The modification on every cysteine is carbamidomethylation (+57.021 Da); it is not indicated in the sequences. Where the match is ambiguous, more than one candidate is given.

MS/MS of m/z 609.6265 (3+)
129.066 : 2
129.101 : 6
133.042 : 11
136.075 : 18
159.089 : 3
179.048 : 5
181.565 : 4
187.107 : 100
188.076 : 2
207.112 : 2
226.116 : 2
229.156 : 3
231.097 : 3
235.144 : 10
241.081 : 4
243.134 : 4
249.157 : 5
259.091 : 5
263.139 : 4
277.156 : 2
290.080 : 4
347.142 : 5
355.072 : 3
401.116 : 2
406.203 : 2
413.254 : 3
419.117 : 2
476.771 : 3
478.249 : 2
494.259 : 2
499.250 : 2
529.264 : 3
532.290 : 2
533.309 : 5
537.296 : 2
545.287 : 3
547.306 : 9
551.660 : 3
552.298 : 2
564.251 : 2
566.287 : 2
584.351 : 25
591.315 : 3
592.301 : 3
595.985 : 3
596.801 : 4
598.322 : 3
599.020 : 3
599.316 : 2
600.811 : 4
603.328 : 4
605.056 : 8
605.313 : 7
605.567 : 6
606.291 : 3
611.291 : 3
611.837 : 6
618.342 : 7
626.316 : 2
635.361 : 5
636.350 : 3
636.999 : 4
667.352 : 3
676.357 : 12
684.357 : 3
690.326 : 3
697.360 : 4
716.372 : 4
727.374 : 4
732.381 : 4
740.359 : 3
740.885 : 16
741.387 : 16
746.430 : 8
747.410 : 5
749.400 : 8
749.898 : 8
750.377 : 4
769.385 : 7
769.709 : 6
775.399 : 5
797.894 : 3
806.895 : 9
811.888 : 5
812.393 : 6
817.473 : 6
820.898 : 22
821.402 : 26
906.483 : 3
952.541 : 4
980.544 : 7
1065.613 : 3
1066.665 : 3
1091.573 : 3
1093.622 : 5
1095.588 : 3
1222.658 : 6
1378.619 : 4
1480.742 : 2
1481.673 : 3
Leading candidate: YVQRAKAYLEEECPA, secure, 99%
Modified residues: only the fixed ones
Organism: Homo sapiens
Measured neutral mass: 1825.858 Da
Order not shown by the fragments: Y1-V2, Q3-R4, P14-A15
Identified fragments:
187.107  y2
347.142  y3
263.139  b2
547.306  b4
618.342  b5
746.430  b6
817.473  b7
980.544  b8
1093.622  b9
1222.658  b10
611.837  b10^2+
676.357  b11^2+
1480.742  b12
740.885  b12^2+
820.898  b13^2+
603.328  b10-NH3^2+
667.352  b11-H2O^2+
732.381  b12-NH3^2+
811.888  b13-H2O^2+
812.393  b13-NH3^2+
235.144  a2
952.541  a8
243.134  int LE
277.156  int YL
290.080  int EC
406.203  int YLE
136.075  imm Y
741.387  b12^2+ M+1
821.402  b13^2+ M+1

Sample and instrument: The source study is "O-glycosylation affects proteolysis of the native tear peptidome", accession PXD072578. The sample comes from Homo sapiens. Recorded for this sample: material: tear fluid; extract: endogenous peptides (10 kDa filtrate). There was no protease digestion in this experiment. Note that the data were acquired on Orbitrap Eclipse with HCD fragmentation.